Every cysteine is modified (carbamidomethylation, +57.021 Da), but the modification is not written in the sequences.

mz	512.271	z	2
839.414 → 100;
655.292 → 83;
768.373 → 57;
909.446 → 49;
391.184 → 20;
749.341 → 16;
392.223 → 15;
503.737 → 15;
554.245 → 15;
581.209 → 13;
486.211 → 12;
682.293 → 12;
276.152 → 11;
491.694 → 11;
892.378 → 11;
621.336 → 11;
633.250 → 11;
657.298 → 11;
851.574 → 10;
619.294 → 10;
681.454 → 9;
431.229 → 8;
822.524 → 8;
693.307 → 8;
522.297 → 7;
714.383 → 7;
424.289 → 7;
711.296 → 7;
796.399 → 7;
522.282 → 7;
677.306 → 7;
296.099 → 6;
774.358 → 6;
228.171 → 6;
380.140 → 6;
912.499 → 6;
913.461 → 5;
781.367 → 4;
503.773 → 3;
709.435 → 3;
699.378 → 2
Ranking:
1. IAAITYDEK | 99%
Chemical formula: C46H74N10O16; Calculated monoisotopic mass: 1022.5284 Da; Share of listed intensity explained: 47%; Bonds covered: 6 of 8; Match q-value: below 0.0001; Protein: DUF3347 domain-containing protein (Fjoh_3064, A5FFD9); Species: Flavobacterium johnsoniae; Measured neutral mass: 1022.527 Da
Explained peaks: 276.152 y2, 391.184 y3, 554.245 y4, 655.292 y5, 768.373 y6, 839.414 y7, 228.171 a3

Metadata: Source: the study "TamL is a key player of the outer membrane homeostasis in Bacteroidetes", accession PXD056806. Organism: Flavobacterium johnsoniae. Experimental condition: medium: CYE medium. The proteins were cleaved with trypsin. MS instrument: timsTOF Pro.